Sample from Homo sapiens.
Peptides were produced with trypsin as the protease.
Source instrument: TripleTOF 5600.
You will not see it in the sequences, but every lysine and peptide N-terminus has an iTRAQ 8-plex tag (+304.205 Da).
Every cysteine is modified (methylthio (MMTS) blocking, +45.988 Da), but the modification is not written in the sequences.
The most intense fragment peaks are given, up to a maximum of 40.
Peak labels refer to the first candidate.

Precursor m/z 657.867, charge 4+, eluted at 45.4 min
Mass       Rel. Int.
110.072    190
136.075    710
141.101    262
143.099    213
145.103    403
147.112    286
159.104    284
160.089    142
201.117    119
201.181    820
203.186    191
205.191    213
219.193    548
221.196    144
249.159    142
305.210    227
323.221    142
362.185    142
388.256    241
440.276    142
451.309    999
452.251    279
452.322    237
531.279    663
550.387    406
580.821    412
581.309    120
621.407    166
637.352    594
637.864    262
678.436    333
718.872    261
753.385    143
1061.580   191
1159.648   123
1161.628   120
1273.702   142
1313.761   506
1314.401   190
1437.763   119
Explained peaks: 451.309 = y1 | 550.387 = y2 | 678.436 = y4 | 531.279 = b7++ | 580.821 = b8++ | 1273.702 = b9 | 637.352 = b9++ | 1061.580 = y8-H2O | 136.075 = Y immonium | 305.210 = tag ion
Peptide matches:
1. ERVEAGDVIYIEANSGAVK (prob. 90%)
PTMs: only the fixed ones
Formula: C101[13C]14H190N30[15N]2O37
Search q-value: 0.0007
From protein: RuvB-like 1 (RUVBL1, Q9Y265)
Protein positions: 183-201